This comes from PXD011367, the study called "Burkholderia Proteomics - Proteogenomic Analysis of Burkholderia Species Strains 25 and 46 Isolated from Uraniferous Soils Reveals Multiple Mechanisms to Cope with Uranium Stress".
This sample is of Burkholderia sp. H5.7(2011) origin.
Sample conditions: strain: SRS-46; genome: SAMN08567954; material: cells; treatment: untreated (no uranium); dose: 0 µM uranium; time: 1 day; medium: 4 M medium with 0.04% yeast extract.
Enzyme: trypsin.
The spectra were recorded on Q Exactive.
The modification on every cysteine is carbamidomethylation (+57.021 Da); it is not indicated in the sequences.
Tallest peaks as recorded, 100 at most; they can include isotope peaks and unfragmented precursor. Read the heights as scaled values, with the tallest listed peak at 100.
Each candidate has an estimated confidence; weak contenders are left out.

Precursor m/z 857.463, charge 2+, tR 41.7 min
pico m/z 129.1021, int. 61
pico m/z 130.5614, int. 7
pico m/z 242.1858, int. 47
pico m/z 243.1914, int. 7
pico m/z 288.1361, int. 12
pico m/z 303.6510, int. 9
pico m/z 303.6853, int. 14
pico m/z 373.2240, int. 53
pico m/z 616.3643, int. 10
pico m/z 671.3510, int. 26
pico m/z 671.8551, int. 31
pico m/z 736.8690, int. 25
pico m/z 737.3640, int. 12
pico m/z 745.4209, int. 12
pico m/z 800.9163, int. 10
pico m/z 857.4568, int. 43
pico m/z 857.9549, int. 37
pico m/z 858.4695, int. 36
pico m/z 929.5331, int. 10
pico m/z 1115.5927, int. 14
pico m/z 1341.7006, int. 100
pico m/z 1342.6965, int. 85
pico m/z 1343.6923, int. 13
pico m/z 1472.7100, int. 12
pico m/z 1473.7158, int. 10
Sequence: LKMPEGEAIEAGIVTR
Confidence in the match: strong
Not ruled out: none
Modifications: none; Chemical formula: C74H128N20O24S; Matched intensity: 77%; Bond coverage: 7 of 15; Neutral mass: 1712.911 Da; Residues whose order the peaks leave open: P4-E5, G6-E7, A8-I9, A11-R16
Peak labels: 1341.7006 [y13]; 1342.6965 [y13 isotope]; 373.2240 [b3]; 242.1858 [b2]; 857.4568 [parent++]; 857.9549 [parent++ isotope]; 671.8551 [y13++ isotope]; 671.3510 [y13++]; 736.8690 [y14++]; 1115.5927 [y11]; 1343.6923 [y13 2nd isotope]; 745.4209 [y7]; 737.3640 [y14++ isotope]; 800.9163 [y15++]; 616.3643 [y6]; 929.5331 [y9]; 243.1914 [b2 isotope]